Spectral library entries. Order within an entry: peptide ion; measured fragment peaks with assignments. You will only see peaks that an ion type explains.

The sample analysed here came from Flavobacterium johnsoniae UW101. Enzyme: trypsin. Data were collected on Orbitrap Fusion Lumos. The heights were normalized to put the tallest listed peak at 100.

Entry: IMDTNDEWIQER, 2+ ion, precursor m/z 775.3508
159.092	1	Imm-W
175.119	17	y1
189.087	3	internal DT-28
199.071	3	internal DT-18
216.098	3	internal TN
217.082	7	internal DT
217.137	67	a2
219.080	2	internal MD-28
230.077	2	internal ND
245.132	15	b2
247.075	8	internal MD
304.162	12	y2
313.114	2	internal DTN-18
331.125	4	internal DTN
348.123	4	internal MDT
359.120	3	internal NDE
360.159	12	b3
414.209	3	y3-18
415.194	6	y3-17
432.220	31	y3
446.151	3	internal DTND
461.207	2	b4
528.277	2	y4-17
545.304	30	y4
575.246	2	b5
644.283	2	y10-18^2
673.252	2	b6-17
714.358	3	y5-17
731.383	51	y5
842.415	7	y6-18
860.425	43	y6
957.438	2	y7-18
958.435	2	y7-17
975.452	34	y7
988.375	2	b8-17
1071.483	2	y8-18
1072.471	7	y8-17
1089.495	43	y8
1172.534	3	y9-18
1173.517	5	y9-17
1190.541	45	y9
1287.557	11	y10-18
1288.548	15	y10-17
1305.568	100	y10
1418.597	2	y11-18
1419.590	4	y11-17
1436.607	21	y11
How sure: secure

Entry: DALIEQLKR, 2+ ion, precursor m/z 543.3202
159.076	25	a2
175.119	22	y1
187.071	50	b2
300.156	44	b3
371.193	9	internal IEQ
393.745	14	y6^2
413.241	6	b4
416.298	7	y3
450.288	19	y7^2
673.400	100	y5
769.454	7	y6-17
786.484	89	y6
899.568	20	y7
How sure: secure